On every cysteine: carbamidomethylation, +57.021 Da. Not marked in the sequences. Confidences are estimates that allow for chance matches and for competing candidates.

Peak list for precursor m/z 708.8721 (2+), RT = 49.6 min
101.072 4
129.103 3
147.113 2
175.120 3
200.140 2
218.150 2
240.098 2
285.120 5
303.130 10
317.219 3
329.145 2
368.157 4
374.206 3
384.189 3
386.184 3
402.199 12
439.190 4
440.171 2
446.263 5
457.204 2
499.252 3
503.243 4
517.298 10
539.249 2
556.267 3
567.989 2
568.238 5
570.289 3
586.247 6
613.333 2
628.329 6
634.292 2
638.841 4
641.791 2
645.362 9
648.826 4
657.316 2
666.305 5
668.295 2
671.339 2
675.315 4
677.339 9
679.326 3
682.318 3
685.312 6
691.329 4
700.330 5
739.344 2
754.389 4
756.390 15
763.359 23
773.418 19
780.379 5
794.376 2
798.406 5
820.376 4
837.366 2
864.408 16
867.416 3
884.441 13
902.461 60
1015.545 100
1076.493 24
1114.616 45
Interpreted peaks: 101.072 is Imm-Q, 129.103 is y1-H2O, 147.113 is y1, 200.140 is y2-H2O, 218.150 is y2, 285.120 is b3-H2O, 303.130 is b3, 317.219 is y3, 329.145 is int. QAE, 374.206 is a4, 384.189 is b4-H2O, 402.199 is b4, 446.263 is y4, 457.204 is int. EQQA, 499.252 is int. IEQQ, 517.298 is y5, 613.333 is y11-NH3(2+), 628.329 is y6-NH3, 645.362 is y6, 756.390 is y7-NH3, 773.418 is y7, 884.441 is y8-H2O, 902.461 is y8, 1015.545 is y9, 1114.616 is y10
Putative peptide: SSQVIEQQAEVAK - very strong
Mods: none
Elemental formula: C59H101N17O23
Monoisotopic mass: 1415.7256 Da
Precursor error: +2.8 ppm
Intensity explained: 64%
Bond coverage: 10 of 12

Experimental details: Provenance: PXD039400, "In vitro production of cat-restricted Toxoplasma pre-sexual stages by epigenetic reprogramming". The study's record names Homo sapiens and Toxoplasma gondii RH. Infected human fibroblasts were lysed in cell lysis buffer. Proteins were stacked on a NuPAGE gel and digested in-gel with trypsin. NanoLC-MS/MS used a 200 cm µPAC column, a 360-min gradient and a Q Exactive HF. Conditions of this sample: strain: RH AP2XII-1 mAID / AP2XI-2 mAID; material: infected human foreskin fibroblast cells; genotype: AP2XII-1 and AP2XI-2 conditional double knockdown (auxin-inducible degron); treatment: indole-3-acetic acid (AP2 depletion); time: 48 h; medium: DMEM with 10% fetal bovine serum. For digestion, trypsin was used. The mass spectrometer was Q Exactive HF.